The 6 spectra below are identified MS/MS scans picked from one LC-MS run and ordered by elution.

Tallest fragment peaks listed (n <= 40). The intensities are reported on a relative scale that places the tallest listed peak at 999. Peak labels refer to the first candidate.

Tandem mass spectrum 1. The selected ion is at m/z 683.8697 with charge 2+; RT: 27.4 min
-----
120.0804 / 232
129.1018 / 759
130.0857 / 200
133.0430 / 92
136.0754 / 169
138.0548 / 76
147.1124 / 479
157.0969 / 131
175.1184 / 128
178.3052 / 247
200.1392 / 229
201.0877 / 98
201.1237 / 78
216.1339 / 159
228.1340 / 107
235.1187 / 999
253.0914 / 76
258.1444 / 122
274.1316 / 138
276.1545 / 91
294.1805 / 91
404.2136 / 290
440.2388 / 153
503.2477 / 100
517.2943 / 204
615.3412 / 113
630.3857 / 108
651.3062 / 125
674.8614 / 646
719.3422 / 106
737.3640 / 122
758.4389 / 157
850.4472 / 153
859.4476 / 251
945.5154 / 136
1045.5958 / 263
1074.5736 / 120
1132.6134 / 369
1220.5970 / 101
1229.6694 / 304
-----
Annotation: 147.11 = y1 +K, 276.15 = y2 +E, 404.21 = y4 +GA, 517.29 = y5 +L, 630.39 = y6 +I, 758.44 = y7 +Q, 1045.60 = y10 +STV, 1132.61 = y11 +S, 1229.67 = y12 +P, 615.34 = y12++, 235.12 = b2 +HP, 737.36 = b7, 850.45 = b8 +I, 129.10 = y1-H2O, 130.09 = y1-NH3, 258.14 = y2-H2O, 719.34 = b7-H2O, 945.52 = b9-H2O, 1074.57 = b11-NH3, 674.86 = precursor-H2O++, 200.14 = int VQ-CO, 201.09 = int AE, 201.12 = int TV, 228.13 = int VQ
Candidates, best first:
1. HPSSTVQILGAEK (prob. 99%)
Mods: none
Share of listed intensity explained: 73%
Order not shown by the fragments: S4-V6, G10-A11

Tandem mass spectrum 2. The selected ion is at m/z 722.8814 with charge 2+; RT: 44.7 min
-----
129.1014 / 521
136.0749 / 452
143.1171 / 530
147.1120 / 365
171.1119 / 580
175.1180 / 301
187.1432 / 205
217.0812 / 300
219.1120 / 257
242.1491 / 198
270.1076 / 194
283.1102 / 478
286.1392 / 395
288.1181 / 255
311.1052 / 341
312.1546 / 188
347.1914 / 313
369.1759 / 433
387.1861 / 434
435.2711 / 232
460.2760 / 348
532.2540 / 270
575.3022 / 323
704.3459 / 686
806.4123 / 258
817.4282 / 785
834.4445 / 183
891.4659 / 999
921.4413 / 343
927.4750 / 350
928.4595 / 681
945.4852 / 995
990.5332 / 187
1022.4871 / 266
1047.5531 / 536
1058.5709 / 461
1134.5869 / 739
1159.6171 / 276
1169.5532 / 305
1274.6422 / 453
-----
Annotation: 147.11 = y1 +K, 347.19 = y3 +AE, 460.28 = y4 +L, 575.30 = y5 +D, 704.35 = y6 +E, 817.43 = y7 +I, 945.49 = y8 +Q, 1058.57 = y9 +I, 1159.62 = y10 +T, 1274.64 = y11 +D, 171.11 = b2 +VA, 286.14 = b3 +D, 387.19 = b4 +T, 129.10 = y1-H2O, 927.48 = y8-H2O, 928.46 = y8-NH3, 369.18 = b4-H2O, 143.12 = a2, 217.08 = int DT, 242.15 = int IQ, 270.11 = int ADT-H2O, 288.12 = int ADT
Candidates, best first:
1. VADTIQIEDLAEK (prob. 99%)
Mods: none
Share of listed intensity explained: 60%
Order not shown by the fragments: V1-A2, A11-E12

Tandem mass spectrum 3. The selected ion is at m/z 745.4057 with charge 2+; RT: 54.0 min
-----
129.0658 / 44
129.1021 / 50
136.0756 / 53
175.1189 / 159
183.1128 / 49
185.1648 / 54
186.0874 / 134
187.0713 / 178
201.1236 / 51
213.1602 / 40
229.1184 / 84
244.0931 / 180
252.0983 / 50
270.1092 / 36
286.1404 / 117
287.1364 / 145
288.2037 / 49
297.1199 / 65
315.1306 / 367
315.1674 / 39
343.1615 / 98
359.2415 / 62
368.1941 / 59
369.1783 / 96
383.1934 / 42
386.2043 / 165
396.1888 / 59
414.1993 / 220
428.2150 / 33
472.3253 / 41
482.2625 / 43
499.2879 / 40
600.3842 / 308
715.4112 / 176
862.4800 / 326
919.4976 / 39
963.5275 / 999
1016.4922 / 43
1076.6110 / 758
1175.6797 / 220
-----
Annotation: 175.12 = y1 +R, 288.20 = y2 +L, 359.24 = y3 +A, 472.33 = y4 +L, 600.38 = y5 +Q, 715.41 = y6 +D, 862.48 = y7 +F, 963.53 = y8 +T, 482.26 = y8++, 1076.61 = y9 +I, 1175.68 = y10 +V, 129.07 = b2 +AG, 186.09 = b3 +G, 315.13 = b4 +E, 414.20 = b5 +V, 297.12 = b4-H2O, 396.19 = b5-H2O, 287.14 = a4, 386.20 = a5, 185.16 = int VI-CO, 187.07 = int GE, 201.12 = int EV-CO, 213.16 = int VI, 229.12 = int EV, 244.09 = int DQ, 286.14 = int GEV, 343.16 = int GGEV, 428.22 = int DQLA
Candidates, best first:
1. AGGEVITFDQLALR (prob. 99%)
Mods: none
Share of listed intensity explained: 90%
Order not shown by the fragments: A1-G2

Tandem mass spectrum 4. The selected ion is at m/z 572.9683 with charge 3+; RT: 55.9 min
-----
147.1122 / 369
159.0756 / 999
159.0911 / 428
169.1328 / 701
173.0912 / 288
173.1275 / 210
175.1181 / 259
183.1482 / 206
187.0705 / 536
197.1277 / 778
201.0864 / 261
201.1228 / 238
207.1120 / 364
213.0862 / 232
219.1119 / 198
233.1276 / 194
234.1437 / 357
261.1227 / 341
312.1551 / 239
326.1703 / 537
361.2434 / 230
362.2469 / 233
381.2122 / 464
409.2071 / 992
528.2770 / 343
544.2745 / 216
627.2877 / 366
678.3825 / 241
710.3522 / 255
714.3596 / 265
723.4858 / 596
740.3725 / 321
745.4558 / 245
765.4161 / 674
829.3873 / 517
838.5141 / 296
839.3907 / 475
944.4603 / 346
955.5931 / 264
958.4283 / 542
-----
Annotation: 147.11 = y1 +K, 361.24 = y3 +LT, 678.38 = y6 +SMV, 765.42 = y7 +S, 710.35 = b6, 839.39 = b7 +E
Candidates, best first:
1. KSFFAEEISSMVLTK (prob. 90%)
Mods: none
Share of listed intensity explained: 14%
Order not shown by the fragments: K1-E6, S10-V12, L13-T14

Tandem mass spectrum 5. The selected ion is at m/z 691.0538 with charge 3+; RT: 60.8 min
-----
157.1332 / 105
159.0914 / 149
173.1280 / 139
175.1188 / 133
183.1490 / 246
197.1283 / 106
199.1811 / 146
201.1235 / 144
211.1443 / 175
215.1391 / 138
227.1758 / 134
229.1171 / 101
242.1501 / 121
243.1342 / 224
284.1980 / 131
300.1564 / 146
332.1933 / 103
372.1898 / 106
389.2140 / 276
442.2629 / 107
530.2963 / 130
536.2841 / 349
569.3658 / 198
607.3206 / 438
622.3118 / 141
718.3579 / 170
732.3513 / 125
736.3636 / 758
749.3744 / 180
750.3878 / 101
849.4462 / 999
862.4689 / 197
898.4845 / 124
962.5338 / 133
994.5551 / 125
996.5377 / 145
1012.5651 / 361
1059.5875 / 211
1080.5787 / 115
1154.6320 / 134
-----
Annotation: 332.19 = y3 +NAK, 389.21 = y4 +G, 536.28 = y5 +F, 607.32 = y6 +A, 736.36 = y7 +E, 849.45 = y8 +L, 962.53 = y9 +L, 1059.59 = y10 +P, 530.30 = y10++, 569.37 = b5, 1012.57 = b9, 201.12 = y2-NH3, 372.19 = y4-NH3, 718.36 = y7-H2O, 994.56 = b9-H2O, 183.15 = int PL-CO, 199.18 = int IL-CO, 211.14 = int PL, 215.14 = int LE-CO, 227.18 = int IL, 243.13 = int LE
Candidates, best first:
1. IKDVILESNPLLEAFGNAK (prob. 99%)
Mods: none
Share of listed intensity explained: 69%
Order not shown by the fragments: I1-I5, L6-N9, N17-K19

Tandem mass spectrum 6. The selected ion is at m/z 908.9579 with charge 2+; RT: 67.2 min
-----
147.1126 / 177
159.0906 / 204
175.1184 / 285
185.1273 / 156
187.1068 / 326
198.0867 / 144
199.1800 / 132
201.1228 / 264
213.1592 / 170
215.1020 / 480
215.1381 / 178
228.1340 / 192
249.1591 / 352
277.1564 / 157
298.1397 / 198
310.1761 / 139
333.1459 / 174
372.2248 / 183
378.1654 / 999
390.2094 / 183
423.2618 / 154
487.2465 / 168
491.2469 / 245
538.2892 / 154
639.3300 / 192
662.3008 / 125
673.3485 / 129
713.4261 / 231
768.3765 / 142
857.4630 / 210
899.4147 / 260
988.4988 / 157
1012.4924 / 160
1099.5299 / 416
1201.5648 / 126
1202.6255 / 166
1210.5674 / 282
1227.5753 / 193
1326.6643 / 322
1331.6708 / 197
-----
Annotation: 147.11 = y1 +K, 310.18 = y2 +Y, 423.26 = y3 +L, 538.29 = y4 +D, 639.33 = y5 +T, 768.38 = y6 +E, 899.41 = y7 +M, 1012.49 = y8 +L, 1099.53 = y9 +S, 1227.58 = y10 +Q, 1326.66 = y11 +V, 215.10 = b2 +DV, 378.17 = b3 +Y, 491.25 = b4 +I, 1210.57 = y10-NH3, 187.11 = a2, 201.12 = int SL, 213.16 = int IV, 228.13 = int VQ, 249.16 = int YI-CO, 277.16 = int YI
Candidates, best first:
1. DVYIVQSLMETDLYK (prob. 99%)
Mods: none
Share of listed intensity explained: 63%
Order not shown by the fragments: D1-V2

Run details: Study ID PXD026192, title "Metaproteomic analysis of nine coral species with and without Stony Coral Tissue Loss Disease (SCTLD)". Sample conditions: organism: Dichocoenia stokesii; material: coral nubbin (tissue with skeleton). Peptides were generated by digestion with trypsin. These spectra were measured on Orbitrap Fusion Lumos.